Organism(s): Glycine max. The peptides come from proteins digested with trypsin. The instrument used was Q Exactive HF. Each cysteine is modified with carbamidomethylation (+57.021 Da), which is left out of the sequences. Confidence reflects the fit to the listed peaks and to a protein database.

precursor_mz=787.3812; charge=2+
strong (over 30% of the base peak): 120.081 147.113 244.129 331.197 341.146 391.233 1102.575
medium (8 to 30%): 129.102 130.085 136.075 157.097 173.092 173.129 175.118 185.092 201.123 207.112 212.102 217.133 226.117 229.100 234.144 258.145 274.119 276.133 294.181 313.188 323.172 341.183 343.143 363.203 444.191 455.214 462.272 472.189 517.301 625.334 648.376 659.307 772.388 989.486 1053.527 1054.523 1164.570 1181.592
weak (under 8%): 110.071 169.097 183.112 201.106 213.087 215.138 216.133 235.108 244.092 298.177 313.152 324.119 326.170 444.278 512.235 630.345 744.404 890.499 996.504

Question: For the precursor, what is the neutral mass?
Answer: In daltons, 1572.748, from (m/z − 1.00728) × 2.

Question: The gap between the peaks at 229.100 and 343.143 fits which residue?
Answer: Gap: 114.043 | Match: asparagine (N) | Residue mass: 114.043

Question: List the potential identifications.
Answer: MPNEPDLEFGIPSK (very strong, 99%)

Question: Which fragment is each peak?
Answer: y3 = 331.197; imm. F = 120.081; int. PNE = 341.146; y10 = 1102.575; y1 = 147.113; y1-18 = 129.102; y2 = 234.144; int. PDLEFG = 659.307; b3 = 343.143; b4 = 472.189; b2 = 229.100; y6 = 648.376; int. EPDL = 455.214; y1-17 = 130.085; y3-18 = 313.188; a4 = 444.191; a2 = 201.106; y4 = 444.278; int. IPS = 298.177; y8 = 890.499; int. PDL = 326.170; y2-18 = 216.133
Probably co-isolated: VGSFQGEEIYAPFK (2+), giving b2 = 157.097; b3 = 244.129; y2 = 294.181; y3 = 391.233; y4 = 462.272; y5 = 625.334; y8 = 996.504; y9 = 1053.527